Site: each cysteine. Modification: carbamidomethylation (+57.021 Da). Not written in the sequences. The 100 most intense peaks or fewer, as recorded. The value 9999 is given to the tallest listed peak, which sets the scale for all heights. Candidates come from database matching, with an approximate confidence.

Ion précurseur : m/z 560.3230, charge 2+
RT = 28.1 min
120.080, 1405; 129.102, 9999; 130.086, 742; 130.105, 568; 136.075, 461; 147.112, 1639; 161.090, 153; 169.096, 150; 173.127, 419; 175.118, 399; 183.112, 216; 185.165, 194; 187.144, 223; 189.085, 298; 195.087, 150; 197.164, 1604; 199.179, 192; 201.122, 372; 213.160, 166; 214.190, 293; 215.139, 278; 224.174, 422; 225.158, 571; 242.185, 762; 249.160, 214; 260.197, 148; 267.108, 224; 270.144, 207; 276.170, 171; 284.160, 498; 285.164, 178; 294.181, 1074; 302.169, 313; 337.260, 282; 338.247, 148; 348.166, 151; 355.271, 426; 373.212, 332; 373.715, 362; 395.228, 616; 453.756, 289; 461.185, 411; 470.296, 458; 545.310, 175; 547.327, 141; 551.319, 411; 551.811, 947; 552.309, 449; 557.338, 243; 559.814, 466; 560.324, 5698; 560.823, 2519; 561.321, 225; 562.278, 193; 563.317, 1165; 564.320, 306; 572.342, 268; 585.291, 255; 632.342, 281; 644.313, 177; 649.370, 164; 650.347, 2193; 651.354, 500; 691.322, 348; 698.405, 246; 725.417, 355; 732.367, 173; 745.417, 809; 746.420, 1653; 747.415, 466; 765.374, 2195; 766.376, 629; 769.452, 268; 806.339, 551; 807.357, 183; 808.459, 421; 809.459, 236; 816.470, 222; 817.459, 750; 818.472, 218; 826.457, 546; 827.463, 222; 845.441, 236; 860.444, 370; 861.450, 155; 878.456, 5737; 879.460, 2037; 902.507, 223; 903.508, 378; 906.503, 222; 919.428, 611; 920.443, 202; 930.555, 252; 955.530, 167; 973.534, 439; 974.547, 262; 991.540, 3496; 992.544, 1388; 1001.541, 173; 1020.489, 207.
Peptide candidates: {"KLLDSPATFK": "firm, 99%"}
PTMs: none
Molecular formula: C52H86N12O15
Bonds covered: 8 of 9
From protein: Protein DDI1 homolog 1 (ddi-1, Q17569)
Organism: Caenorhabditis elegans
Measured neutral mass: 1118.631 Da
Peak labels: {"147.112": "y1", "294.181": "y2", "395.228": "y3", "563.317": "y5", "650.347": "y6", "765.374": "y7", "878.456": "y8", "991.540": "y9", "242.185": "b2", "355.271": "b3", "470.296": "b4", "725.417": "b7", "826.457": "b8", "973.534": "b9", "129.102": "y1-H2O", "130.086": "y1-NH3", "276.170": "y2-H2O", "545.310": "y5-H2O", "632.342": "y6-H2O", "860.444": "y8-H2O", "224.174": "b2-H2O", "225.158": "b2-NH3", "337.260": "b3-H2O", "338.247": "b3-NH3", "808.459": "b8-H2O", "955.530": "b9-H2O", "214.190": "a2", "551.319": "precursor-H2O++", "551.811": "precursor-NH3++", "560.324": "precursor++", "169.096": "internal-PA", "270.144": "internal-PAT", "120.080": "F immonium", "130.105": "y1-H2O 13C", "552.309": "precursor-NH3++ 13C", "560.823": "precursor++ 13C", "561.321": "precursor++ 13C2", "564.320": "y5 13C", "651.354": "y6 13C", "766.376": "y7 13C", "809.459": "b8-H2O 13C", "827.463": "b8 13C", "861.450": "y8-H2O 13C", "879.460": "y8 13C", "992.544": "y9 13C"}

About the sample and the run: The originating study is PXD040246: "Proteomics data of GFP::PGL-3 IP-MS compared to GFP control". organism=Caenorhabditis elegans. Recorded for this sample: material: embryos; treatment: heat stress (26 °C); extract: GFP-Trap immunoprecipitation. Digestion: trypsin. MS/MS on Orbitrap Exploris 480, fragmentation by HCD.